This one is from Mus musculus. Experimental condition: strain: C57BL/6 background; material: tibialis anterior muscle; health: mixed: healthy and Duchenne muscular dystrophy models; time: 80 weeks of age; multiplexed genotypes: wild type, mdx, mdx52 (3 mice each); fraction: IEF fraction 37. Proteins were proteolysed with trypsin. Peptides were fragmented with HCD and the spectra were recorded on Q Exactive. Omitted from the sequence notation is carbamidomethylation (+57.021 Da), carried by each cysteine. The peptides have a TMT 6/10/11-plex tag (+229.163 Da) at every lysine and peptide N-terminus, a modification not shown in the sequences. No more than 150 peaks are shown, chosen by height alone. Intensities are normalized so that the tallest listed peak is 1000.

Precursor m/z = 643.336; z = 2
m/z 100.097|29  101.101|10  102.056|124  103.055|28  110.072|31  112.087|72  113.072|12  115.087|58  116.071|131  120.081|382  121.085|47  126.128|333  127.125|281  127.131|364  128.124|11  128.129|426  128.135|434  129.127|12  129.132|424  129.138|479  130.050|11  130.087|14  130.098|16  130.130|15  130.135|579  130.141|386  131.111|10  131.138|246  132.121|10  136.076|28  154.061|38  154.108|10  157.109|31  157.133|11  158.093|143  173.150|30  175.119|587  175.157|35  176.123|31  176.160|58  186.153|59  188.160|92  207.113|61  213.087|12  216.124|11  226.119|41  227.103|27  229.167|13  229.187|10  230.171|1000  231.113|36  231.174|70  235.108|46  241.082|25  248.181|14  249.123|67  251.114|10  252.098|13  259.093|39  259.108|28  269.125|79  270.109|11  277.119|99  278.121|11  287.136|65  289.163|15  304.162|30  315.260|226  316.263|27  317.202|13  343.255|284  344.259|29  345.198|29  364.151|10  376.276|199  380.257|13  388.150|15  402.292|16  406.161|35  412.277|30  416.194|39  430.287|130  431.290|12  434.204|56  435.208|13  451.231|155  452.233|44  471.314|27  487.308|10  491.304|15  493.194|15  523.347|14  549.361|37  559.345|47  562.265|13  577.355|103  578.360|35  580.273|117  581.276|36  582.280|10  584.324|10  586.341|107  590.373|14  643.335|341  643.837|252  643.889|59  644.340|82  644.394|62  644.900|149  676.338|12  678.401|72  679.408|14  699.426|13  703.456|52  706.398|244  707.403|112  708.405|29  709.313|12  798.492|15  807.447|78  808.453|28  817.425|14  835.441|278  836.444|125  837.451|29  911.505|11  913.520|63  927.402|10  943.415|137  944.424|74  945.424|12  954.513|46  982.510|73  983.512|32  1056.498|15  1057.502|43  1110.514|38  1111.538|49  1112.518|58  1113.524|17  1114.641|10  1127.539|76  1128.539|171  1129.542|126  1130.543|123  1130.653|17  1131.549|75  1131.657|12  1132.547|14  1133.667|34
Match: ISFEEFER - confident, 99%
Modified residues: only the fixed ones
Molecular formula: C56[13C]4H89N12[15N]O18
Theoretical neutral mass: 1284.6553 Da
Intensity explained: 79%
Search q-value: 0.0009
Protein match: General transcription factor IIIC, polypeptide 3 (Gtf3c3, Q3TMP1)
Location: 16-23
Taxon: Mus musculus
Order not shown by the fragments: none
Ions assigned: 175.119: y1; 304.162: y2; 451.231: y3; 580.273: y4; 709.313: y5; 943.415: y7; 343.255: b1; 430.287: b2; 577.355: b3; 706.398: b4; 835.441: b5; 982.510: b6; 157.109: y1-H2O; 158.093: y1-NH3; 287.136: y2-NH3; 434.204: y3-NH3; 562.265: y4-H2O; 412.277: b2-H2O; 559.345: b3-H2O; 817.425: b5-H2O; 315.260: a1; 402.292: a2; 549.361: a3; 678.401: a4; 807.447: a5; 954.513: a6; 643.335: precursor++; 207.113: internal SF-CO; 235.108: internal SF; 241.082: internal EE-H2O; 249.123: internal FE-CO; 259.093: internal EE; 259.108: internal FE-H2O; 277.119: internal FE; 364.151: internal SFE; 388.150: internal FEE-H2O; 406.161: internal FEE; 493.194: internal SFEE; 102.056: E immonium; 112.087: R-NH3 immonium; 120.081: F immonium; 230.171: intact tag; 126.128: reporter; 127.125: reporter; 127.131: reporter; 128.124: reporter; 128.129: reporter; 128.135: reporter; 129.127: reporter; 129.132: reporter; 129.138: reporter; 130.130: reporter; 130.135: reporter; 130.141: reporter; 131.138: reporter; 121.085: F immonium M+1; 176.123: y1 M+1; 231.174: intact tag M+1; 278.121: internal FE M+1; 316.263: a1 M+1; 344.259: b1 M+1; 431.290: b2 M+1; 435.208: y3-NH3 M+1; 452.233: y3 M+1; 578.360: b3 M+1; 581.276: y4 M+1; 582.280: y4 M+2; 643.837: precursor++ M+1; 644.340: precursor++ M+2; 679.408: a4 M+1; 707.403: b4 M+1; 708.405: b4 M+2; 808.453: a5 M+1; 836.444: b5 M+1; 837.451: b5 M+2; 944.424: y7 M+1; 945.424: y7 M+2; 983.512: b6 M+1